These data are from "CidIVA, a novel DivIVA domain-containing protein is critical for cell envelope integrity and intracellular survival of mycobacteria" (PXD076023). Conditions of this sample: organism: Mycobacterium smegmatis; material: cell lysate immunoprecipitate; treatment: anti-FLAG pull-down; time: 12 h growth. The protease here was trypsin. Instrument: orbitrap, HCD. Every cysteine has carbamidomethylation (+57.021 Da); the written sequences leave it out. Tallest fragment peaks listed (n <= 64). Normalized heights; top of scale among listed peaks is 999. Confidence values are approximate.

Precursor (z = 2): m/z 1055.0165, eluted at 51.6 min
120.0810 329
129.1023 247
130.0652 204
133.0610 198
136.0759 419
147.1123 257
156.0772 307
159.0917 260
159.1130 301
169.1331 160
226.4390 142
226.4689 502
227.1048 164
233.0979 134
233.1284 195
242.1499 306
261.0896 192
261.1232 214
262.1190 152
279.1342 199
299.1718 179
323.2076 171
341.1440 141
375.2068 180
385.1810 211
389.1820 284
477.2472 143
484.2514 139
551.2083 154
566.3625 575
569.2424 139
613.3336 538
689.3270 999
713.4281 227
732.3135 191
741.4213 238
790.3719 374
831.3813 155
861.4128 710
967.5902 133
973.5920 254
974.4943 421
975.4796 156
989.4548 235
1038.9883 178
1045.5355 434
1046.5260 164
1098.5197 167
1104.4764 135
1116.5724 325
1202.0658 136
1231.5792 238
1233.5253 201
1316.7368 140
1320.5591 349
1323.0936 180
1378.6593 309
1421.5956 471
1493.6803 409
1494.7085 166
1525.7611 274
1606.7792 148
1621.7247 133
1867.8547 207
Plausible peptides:
1) IQGGFLDFDAAIATPDQMAK (confidence 99%)
Precursor error: -3.0 ppm
Bonds covered: 14 of 19
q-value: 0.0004
Measured neutral mass: 2108.018 Da
Residues the ladder does not order: I1-Q2, G4-F5, P15-D16, Q17-A19
Annotated peaks: {"imm. F": 120.0810, "y_1-H2O": 129.1023, "y_1": 147.1123, "b_2": 242.1499, "internal GGF": 262.1190, "b_3": 299.1718, "internal PDQ": 341.1440, "y_4": 477.2472, "y_6": 689.3270, "y_7": 790.3719, "y_8": 861.4128, "y_9": 974.4943, "y_19-H2O++": 989.4548, "y_10": 1045.5355, "y_11": 1116.5724, "y_12": 1231.5792, "y_13": 1378.6593, "y_14": 1493.6803, "y_15": 1606.7792, "y_18": 1867.8547}